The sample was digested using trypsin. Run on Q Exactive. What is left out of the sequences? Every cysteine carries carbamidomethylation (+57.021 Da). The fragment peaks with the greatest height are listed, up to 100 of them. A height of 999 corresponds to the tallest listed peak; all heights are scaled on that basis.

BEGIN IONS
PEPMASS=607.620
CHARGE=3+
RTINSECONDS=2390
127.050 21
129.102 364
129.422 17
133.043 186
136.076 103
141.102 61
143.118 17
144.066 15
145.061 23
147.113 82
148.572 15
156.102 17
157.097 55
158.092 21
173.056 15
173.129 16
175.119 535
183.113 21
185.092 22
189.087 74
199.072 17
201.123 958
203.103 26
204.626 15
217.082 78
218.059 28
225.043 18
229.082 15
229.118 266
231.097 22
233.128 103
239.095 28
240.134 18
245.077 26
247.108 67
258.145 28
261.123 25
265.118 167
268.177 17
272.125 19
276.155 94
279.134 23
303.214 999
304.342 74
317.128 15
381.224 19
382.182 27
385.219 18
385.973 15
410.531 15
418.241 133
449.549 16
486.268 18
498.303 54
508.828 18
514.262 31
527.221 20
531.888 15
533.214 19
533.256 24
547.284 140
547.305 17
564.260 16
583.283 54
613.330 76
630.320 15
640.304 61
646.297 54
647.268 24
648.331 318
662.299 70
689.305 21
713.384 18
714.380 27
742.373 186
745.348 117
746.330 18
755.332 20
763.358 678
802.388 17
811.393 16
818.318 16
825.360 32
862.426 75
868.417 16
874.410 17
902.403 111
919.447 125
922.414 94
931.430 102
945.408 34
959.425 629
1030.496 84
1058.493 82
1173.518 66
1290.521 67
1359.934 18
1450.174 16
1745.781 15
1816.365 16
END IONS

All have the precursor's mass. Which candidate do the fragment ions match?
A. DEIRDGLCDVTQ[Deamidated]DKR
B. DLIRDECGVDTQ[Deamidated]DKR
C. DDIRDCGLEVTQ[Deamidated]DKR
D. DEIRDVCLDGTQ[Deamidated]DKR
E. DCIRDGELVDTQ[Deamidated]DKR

Candidate B. Count of matched b and y ions: 10 for A, 17 for B, 7 for C, 8 for D and 11 for E.

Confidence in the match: confident, 99%
Fragment annotation:
mz,ion
303.214,y2+
201.123,a2+
763.358,y6+
959.425,b8+
175.119,y1+
129.102,int. GV-CO
648.331,y5+
229.118,b2+
133.043,C(cam) immonium
742.373,b6+
547.284,y4+
418.241,y3+
919.447,y8+
745.348,y6-H2O+
902.403,b7+
931.430,a8+
1030.496,a9+
1058.493,b9+
217.082,int. DT
613.330,b5+
862.426,y7+
189.087,int. DT-CO
1173.518,b10+
157.097,int. GV
498.303,b4+
514.262,int. IRDE
218.059,int. CG
382.182,y6++
714.380,a6+
245.077,int. DE
203.103,int. TQ[Deamidated]-CO
231.097,int. TQ[Deamidated]
158.092,y1-NH3+
272.125,int. GVD
746.330,y6-NH3+
385.219,int. IRD
199.072,int. DT-H2O
874.410,a7+
317.128,int. CGV
630.320,y5-H2O+